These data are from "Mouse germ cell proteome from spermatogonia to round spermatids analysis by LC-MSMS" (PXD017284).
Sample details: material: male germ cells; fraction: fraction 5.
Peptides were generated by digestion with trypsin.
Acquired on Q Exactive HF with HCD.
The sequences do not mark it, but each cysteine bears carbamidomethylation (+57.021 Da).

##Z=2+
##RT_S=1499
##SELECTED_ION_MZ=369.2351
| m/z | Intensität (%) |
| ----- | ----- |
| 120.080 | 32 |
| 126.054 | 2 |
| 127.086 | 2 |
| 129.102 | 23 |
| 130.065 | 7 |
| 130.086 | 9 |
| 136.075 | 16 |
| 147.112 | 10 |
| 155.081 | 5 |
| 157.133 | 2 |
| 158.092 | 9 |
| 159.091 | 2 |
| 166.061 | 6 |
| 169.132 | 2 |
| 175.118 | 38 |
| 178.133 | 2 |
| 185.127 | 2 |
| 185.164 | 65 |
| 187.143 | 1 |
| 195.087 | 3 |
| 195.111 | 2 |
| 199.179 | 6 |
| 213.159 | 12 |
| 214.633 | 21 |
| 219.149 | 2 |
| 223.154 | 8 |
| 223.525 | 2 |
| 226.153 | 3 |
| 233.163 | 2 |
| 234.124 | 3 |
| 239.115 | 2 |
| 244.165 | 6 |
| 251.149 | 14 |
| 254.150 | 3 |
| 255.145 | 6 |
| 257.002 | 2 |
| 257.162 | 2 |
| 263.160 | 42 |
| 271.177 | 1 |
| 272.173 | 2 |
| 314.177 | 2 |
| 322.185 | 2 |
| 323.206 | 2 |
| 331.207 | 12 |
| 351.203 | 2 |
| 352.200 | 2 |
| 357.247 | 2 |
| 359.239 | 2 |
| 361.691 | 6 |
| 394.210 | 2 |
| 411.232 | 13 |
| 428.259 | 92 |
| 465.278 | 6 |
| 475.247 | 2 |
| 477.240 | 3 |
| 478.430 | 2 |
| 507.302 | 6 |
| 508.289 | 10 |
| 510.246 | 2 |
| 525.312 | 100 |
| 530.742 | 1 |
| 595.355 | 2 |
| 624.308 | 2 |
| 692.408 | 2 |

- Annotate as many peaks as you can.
  127.086 (internal-PG-28); 155.081 (internal-PG); 158.092 (y1-17); 175.118 (y1); 185.164 (a2); 195.111 (internal-PP); 213.159 (b2); 214.633 (y4^2); 254.150 (internal-PGV); 257.162 (y2-17); 263.160 (y5^2); 314.177 (y3-17); 331.207 (y3); 351.203 (internal-PPGV); 411.232 (y4-17); 428.259 (y4); 508.289 (y5-17); 525.312 (y5)

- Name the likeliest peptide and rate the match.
  1. VIPPGVR (prob. 85%)
2. something unlisted (prob. 15%)